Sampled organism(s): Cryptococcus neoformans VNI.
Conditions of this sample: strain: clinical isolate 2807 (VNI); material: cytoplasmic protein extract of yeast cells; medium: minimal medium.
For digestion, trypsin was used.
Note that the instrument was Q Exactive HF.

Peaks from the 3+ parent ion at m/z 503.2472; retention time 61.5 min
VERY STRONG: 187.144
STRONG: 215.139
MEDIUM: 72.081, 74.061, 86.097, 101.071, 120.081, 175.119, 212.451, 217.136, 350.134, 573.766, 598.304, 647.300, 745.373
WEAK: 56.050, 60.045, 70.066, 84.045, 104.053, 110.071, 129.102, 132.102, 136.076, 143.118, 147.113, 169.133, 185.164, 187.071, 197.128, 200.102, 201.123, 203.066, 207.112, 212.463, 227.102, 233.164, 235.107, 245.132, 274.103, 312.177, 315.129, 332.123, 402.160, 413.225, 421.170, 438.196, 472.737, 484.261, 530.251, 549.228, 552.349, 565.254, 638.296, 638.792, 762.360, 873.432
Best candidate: TLFSDAQFNATHR, very strong, 99%
Molecular formula: C66H98N20O21 | Calculated monoisotopic mass: 1506.7215 Da | Share of listed intensity explained: 83% | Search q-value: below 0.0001 | Protein: Threonine synthase (THR4, J9VI85) | Protein's organism: Cryptococcus neoformans | Neutral mass: 1506.720 Da
Fragment assignments: {"187.144": "a2", "215.139": "b2", "120.081": "immonium F", "647.300": "y11^2", "86.097": "immonium L/I", "573.766": "y10^2", "101.071": "immonium Q", "598.304": "y5", "745.373": "y6", "175.119": "y1", "74.061": "a1", "350.134": "internal FSD", "413.225": "y3", "207.112": "internal FS-CO", "484.261": "y4", "235.107": "internal FS", "530.251": "y9^2", "312.177": "y2", "472.737": "y8^2", "421.170": "internal FSDA", "84.045": "immonium Q-NH3", "638.792": "y11-NH3^2", "638.296": "y11-H2O^2", "332.123": "internal FSD-H2O", "200.102": "internal AQ", "110.071": "immonium H", "274.103": "internal SDA", "402.160": "internal SDAQ", "203.066": "internal SD", "60.045": "immonium S", "565.254": "y10-NH3^2", "197.128": "b2-H2O", "187.071": "internal DA", "315.129": "internal DAQ", "873.432": "y7"}